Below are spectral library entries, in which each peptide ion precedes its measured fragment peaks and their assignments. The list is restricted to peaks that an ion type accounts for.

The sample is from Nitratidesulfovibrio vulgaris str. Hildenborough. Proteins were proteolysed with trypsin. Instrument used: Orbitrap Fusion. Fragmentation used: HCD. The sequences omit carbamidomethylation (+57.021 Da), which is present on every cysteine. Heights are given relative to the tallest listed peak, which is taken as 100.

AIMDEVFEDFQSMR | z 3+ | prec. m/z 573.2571
102.055 : 12% "Imm-E"
104.053 : 4% "Imm-M"
120.081 : 100% "Imm-F"
157.134 : 50% "a2"
175.120 : 17% "y1"
185.129 : 23% "b2"
245.078 : 19% "internal DE"
247.076 : 15% "internal MD"
249.124 : 5% "internal FE-CO"
277.119 : 10% "internal FE"
306.159 : 9% "y2"
344.147 : 12% "internal DEV"
376.118 : 29% "internal MDE"
392.146 : 5% "internal FED"
393.194 : 42% "y3"
431.198 : 3% "b4"
475.186 : 9% "internal MDEV"
503.240 : 3% "y4-H2O"
504.227 : 14% "y4-NH3"
521.252 : 44% "y4"
532.247 : 4% "a5"
560.241 : 13% "b5"
659.312 : 11% "b6"
668.321 : 40% "y5"
765.339 : 4% "y6-H2O"
783.348 : 53% "y6"
894.381 : 11% "y7-H2O"
912.389 : 38% "y7"
1041.445 : 3% "y8-H2O"
1059.460 : 36% "y8"
1158.538 : 5% "y9"
Est. probability: 99%

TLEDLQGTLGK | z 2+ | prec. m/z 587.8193
101.071 : 6% "Imm-Q"
129.103 : 4% "y1-H2O"
187.145 : 100% "a2"
204.136 : 8% "y2"
215.140 : 25% "b2"
357.176 : 5% "internal DLQ"
475.290 : 15% "y5"
716.433 : 15% "y7"
831.461 : 28% "y8"
942.489 : 8% "y9-H2O"
960.503 : 74% "y9"
Est. probability: 99%